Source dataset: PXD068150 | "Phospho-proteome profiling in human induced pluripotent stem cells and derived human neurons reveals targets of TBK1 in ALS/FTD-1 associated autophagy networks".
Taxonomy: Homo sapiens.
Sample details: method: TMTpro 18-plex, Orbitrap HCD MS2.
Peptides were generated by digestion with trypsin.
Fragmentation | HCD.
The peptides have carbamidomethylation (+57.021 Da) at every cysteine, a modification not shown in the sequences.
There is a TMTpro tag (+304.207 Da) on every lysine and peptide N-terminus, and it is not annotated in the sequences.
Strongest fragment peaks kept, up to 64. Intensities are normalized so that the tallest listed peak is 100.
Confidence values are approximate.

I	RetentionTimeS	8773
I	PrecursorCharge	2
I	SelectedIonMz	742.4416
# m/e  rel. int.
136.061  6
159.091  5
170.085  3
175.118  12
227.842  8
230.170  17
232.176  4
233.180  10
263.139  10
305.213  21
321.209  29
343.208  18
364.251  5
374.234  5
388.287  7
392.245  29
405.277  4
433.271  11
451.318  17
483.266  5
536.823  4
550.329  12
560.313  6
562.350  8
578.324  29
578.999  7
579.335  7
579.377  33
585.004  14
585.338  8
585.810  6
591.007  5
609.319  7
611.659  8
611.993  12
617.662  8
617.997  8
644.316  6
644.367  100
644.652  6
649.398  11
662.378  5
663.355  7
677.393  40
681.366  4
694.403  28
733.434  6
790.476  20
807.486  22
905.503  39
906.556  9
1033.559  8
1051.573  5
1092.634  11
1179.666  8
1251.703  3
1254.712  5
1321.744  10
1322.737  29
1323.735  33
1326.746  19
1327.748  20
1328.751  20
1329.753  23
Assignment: SWVIDQK
Probability: 99%
Not ruled out: nothing close
Chemical formula: C56[13C]14H112N12[15N]4O18
Calculated monoisotopic mass: 1482.8692 Da
Explained intensity: 40%
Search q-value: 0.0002
Protein match: Obg-like ATPase 1 (OLA1, Q9NTK5)
Protein positions: 191-197
Organism: Homo sapiens
Observed mass: 1482.869 Da
Residues the ladder does not order: none
Explained peaks: Imm-W 159.09, whole tag 305.21, a1 364.25, b1 392.25, y1 451.32, a2 550.33, b2-H2O 560.31, y2-NH3 562.35, b2 578.32, y2 579.38, a3 649.40, b3 677.39, y3 694.40, parent-H2O^2 733.43, b4 790.48, y4 807.49, b5 905.50, y5 906.56, b6 1033.56, y6 1092.63